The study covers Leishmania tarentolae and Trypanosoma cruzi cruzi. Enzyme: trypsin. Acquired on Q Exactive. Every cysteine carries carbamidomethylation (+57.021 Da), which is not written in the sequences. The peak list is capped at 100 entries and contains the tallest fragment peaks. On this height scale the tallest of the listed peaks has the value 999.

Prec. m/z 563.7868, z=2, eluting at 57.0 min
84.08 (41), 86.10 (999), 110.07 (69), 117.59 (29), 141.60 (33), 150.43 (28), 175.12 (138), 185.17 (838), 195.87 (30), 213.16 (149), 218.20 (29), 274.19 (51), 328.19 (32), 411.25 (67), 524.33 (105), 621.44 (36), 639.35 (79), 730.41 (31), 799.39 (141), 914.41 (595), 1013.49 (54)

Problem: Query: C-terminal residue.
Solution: It is arginine (R).

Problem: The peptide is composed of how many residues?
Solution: It contains 9 residues.

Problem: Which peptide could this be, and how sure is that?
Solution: {"LVDCDLHVR": "99%"}

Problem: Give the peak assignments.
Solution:
175.12: y1 +R
274.19: y2 +V
411.25: y3 +H
524.33: y4 +L
639.35: y5 +D
799.39: y6 +C
914.41: y7 +D
1013.49: y8 +V
213.16: b2 +LV
328.19: b3 +D
185.17: a2
86.10: imm L/I
110.07: imm H